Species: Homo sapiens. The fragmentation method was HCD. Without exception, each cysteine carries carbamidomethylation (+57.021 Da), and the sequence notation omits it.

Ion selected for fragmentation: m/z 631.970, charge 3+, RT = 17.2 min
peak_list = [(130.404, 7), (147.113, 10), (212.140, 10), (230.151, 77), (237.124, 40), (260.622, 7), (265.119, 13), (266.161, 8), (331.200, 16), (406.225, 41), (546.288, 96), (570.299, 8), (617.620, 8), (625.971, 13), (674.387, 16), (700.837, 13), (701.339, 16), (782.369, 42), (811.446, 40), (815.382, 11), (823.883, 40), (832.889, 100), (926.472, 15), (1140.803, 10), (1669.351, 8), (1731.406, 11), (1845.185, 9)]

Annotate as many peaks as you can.
y1: 147.113
b2-H2O: 212.140
b2: 230.151
TY-CO internal: 237.124
TY internal: 265.119
HK internal: 266.161
b3: 331.200
y7^2: 406.225
y5: 546.288
y10^2: 570.299
precursor-H2O^3: 625.971
y6: 674.387
y12^2: 700.837
y12^2 iso1: 701.339
y13^2: 782.369
y7: 811.446
b14-NH3^2: 815.382
b14^2: 823.883
y14^2: 832.889
y8: 926.472

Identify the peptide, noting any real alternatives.
TKTYTCNVDHKPSNTK
Estimated probability: 90%

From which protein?
Immunoglobulin heavy constant gamma 4 (IGHG4, P01861), residues 78 to 93.

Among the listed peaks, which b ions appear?
b2, b3 and b14.